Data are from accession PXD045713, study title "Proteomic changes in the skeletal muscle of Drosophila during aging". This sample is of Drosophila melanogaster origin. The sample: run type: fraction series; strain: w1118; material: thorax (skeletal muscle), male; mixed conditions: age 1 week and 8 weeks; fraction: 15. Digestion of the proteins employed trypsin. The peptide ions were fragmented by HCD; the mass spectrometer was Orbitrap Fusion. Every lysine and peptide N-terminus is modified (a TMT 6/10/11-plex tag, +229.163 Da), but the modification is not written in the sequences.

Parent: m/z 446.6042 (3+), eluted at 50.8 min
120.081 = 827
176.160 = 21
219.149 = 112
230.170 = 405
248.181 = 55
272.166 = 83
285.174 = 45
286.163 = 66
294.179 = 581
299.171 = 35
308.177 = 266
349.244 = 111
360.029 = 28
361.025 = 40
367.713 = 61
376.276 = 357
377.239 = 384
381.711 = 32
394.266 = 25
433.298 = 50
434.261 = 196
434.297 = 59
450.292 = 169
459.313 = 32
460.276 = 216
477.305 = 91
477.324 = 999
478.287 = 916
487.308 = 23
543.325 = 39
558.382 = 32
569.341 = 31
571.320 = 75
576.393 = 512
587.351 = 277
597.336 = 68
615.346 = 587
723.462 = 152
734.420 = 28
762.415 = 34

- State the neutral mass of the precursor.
  The m/z less the proton mass (1.00728), all multiplied by 3, is 1336.791 Da.

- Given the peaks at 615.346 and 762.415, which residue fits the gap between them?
  The residue matching the gap of 147.069 is phenylalanine (F), residue mass 147.068.

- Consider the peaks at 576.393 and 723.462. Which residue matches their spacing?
  The separation is 147.069, consistent with phenylalanine (F) at residue mass 147.068.

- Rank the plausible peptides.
  FTHFVTK (prob. 99%)

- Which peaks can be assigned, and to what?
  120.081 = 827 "imm(F)"
176.160 = 21 "?"
219.149 = 112 "?"
230.170 = 405 "tag ion"
248.181 = 55 "?"
272.166 = 83 "?"
285.174 = 45 "?"
286.163 = 66 "?"
294.179 = 581 "?"
299.171 = 35 "b3-H2O²⁺"
308.177 = 266 "b3²⁺"
349.244 = 111 "a1"
360.029 = 28 "?"
361.025 = 40 "?"
367.713 = 61 "?"
376.276 = 357 "y1"
377.239 = 384 "b1"
381.711 = 32 "b4²⁺"
394.266 = 25 "?"
433.298 = 50 "?"
434.261 = 196 "?"
434.297 = 59 "?"
450.292 = 169 "a2"
459.313 = 32 "y2-H2O"
460.276 = 216 "b2-H2O"
477.305 = 91 "?"
477.324 = 999 "y2"
478.287 = 916 "b2"
487.308 = 23 "?"
543.325 = 39 "?"
558.382 = 32 "y3-H2O"
569.341 = 31 "?"
571.320 = 75 "?"
576.393 = 512 "y3"
587.351 = 277 "a3"
597.336 = 68 "b3-H2O"
615.346 = 587 "b3"
723.462 = 152 "y4"
734.420 = 28 "a4"
762.415 = 34 "b4"

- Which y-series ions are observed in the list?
  y1, y2, y3 and y4.

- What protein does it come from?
  MOB kinase activator-like 4 (Mob4, Q7K0E3), residues 191 to 197.

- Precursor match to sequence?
  Calc. m/z 446.6042, error -0.1 ppm.